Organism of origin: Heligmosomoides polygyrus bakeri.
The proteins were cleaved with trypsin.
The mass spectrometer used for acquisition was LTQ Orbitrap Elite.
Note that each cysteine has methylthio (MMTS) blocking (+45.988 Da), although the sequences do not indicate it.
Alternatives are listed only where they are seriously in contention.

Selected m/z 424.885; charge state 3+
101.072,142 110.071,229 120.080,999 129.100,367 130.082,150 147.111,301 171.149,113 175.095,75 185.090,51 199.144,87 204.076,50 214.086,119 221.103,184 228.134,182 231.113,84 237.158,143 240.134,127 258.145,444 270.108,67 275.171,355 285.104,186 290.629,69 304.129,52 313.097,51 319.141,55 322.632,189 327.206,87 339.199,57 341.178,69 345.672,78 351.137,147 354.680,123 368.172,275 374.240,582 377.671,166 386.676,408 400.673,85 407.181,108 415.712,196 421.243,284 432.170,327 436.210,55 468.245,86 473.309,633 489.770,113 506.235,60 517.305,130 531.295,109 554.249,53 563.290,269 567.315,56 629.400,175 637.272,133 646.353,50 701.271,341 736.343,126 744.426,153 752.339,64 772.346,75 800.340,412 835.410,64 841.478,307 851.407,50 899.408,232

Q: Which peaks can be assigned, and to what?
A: 120.080 [Imm-F], 473.309 [y4], 374.240 [y3], 258.145 [y2-NH3], 800.340 [b7], 275.171 [y2], 701.271 [b6], 432.170 [b3], 841.478 [y8], 147.111 [y1], 421.243 [y8++], 368.172 [b3-CH4SO], 563.290 [y10++], 899.408 [b8], 110.071 [Imm-H], 322.632 [b5++], 285.104 [int M(+15.99)H], 228.134 [int VQ], 629.400 [y6], 744.426 [y7], 351.137 [b6++], 237.158 [y4++], 101.072 [Imm-Q], 637.272 [b6-CH4SO], 736.343 [b7-CH4SO], 489.770 [y9++], 171.149 [int VV-CO], 531.295 [y10-CH4SO++], 199.144 [int VV], 468.245 [int PDGVV], 400.673 [b7++], 231.113 [b2-CH4SO], 772.346 [a7], 270.108 [int PDG], 835.410 [b8-CH4SO], 567.315 [int PDGVVV]

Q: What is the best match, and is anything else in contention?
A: FM(+15.99)HPDGVVVQK
Assignment confidence: 0.99

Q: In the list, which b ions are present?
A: b3, b5, b6, b7 and b8.